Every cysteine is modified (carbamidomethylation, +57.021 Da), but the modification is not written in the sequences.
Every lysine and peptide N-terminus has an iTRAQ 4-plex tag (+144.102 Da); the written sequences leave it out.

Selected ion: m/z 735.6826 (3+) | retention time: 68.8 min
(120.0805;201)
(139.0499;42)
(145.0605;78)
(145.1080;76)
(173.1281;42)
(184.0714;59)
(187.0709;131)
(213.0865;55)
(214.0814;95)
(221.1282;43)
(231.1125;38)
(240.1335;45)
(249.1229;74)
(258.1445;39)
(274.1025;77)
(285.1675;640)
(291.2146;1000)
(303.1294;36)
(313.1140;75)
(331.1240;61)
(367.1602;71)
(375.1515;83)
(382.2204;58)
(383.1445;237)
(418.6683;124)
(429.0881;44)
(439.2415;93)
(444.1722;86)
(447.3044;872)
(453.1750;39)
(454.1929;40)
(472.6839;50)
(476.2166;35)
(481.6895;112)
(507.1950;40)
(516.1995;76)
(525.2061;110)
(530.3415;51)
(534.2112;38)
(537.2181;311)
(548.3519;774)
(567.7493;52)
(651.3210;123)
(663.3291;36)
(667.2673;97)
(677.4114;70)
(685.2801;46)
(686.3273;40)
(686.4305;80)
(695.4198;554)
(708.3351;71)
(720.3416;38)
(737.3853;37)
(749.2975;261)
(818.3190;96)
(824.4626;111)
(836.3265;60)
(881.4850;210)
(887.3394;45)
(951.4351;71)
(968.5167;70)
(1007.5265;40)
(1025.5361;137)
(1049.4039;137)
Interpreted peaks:
291.2146  y1 +K
447.3044  y3 +GV
548.3519  y4 +T
695.4198  y5 +F
824.4626  y6 +E
881.4850  y7 +G
968.5167  y8 +S
1025.5361  y9 +G
383.1445  b2 +GT[+79.9663]
537.2181  b4 +PG
749.2975  b6 +PD
836.3265  b7 +S
530.3415  y4-H2O
677.4114  y5-H2O
1007.5265  y9-H2O
285.1675  b2-H3PO4
382.2204  b3-H3PO4
439.2415  b4-H3PO4
651.3210  b6-H3PO4
818.3190  b7-H2O
1049.4039  b10-H2O
145.0605  int SG
187.0709  int GE
213.0865  int PD
221.1282  int FT-CO
231.1125  int FT-H2O
240.1335  int GSL-H2O
249.1229  int FT
258.1445  int GSL
274.1025  int SGE
331.1240  int GSGE
367.1602  int PGPD
444.1722  int PDSSG
454.1929  int PGPDS
120.0805  imm(F)
145.1080  cleaved tag
Best hit: GT[+79.9663]PGPDSSGSLGSGEFTGVK [0.99]
PTMs: phosphorylation on T2
Calculated monoisotopic mass: 2204.0242 Da
Precursor error: +0.8 ppm
Matched intensity: 80%
Bonds covered: 12 of 19
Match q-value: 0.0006
From protein: Epidermal growth factor receptor substrate 15-like 1 (EPS15L1, Q9UBC2)
Taxon: Homo sapiens
Observed mass: 2204.026 Da
Order not shown by the fragments: G1-T2, P3-G4, P5-D6, S8-L11, G18-V19

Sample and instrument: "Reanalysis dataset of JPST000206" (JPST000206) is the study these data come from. Origin (species): Homo sapiens. Recorded for this sample: strain: HCT116; material: cells; extract: IMAC phosphopeptide enrichment; itraq mix: metastatic clone (116, 117) and non-metastatic parent clone (114, 115). The digesting enzyme was trypsin. Instrument = LTQ Orbitrap Velos.